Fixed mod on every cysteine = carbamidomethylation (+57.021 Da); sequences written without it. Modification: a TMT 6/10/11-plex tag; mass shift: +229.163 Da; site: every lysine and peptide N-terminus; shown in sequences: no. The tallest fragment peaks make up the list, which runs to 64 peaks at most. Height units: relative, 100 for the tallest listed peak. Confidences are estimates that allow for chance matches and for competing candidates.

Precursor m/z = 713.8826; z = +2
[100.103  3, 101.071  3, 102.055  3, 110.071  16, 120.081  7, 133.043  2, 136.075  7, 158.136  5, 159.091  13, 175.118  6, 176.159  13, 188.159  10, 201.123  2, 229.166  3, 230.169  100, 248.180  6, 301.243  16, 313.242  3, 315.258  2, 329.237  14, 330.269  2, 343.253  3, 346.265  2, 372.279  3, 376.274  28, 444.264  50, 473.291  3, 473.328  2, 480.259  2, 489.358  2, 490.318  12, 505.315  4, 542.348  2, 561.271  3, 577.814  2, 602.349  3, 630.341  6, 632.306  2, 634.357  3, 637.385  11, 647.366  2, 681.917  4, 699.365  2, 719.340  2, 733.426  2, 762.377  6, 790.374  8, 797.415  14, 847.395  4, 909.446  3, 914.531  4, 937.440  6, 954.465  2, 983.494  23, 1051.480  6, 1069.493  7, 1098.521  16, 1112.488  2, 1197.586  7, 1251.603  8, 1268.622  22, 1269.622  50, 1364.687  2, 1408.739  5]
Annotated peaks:
F immonium 120.081
C(cam) immonium 133.043
W immonium 159.091
cleaved tag 230.169
a1+ 301.243
b1+ 329.237
y1+ 376.274
b2+ 444.264
y2-NH3+ 473.291
y2+ 490.318
a3+ 602.349
b3+ 630.341
y3+ 637.385
a4+ 762.377
b4+ 790.374
y4+ 797.415
a5+ 909.446
b5+ 937.440
y5+ 983.494
b6+ 1051.480
y6+ 1098.521
Interpretation: VDWCFNK - 0.99
Elemental formula: C60[13C]8H101N13[15N]2O16S; Monoisotopic mass: 1425.7481 Da; Precursor mass error: +1.8 ppm; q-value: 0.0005

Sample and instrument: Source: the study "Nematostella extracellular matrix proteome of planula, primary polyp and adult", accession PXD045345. The sample was taken from Nematostella vectensis. Recorded for this sample: material: decellularized mesoglea (extracellular matrix). Proteolysis: trypsin. The instrument in this experiment was Q Exactive.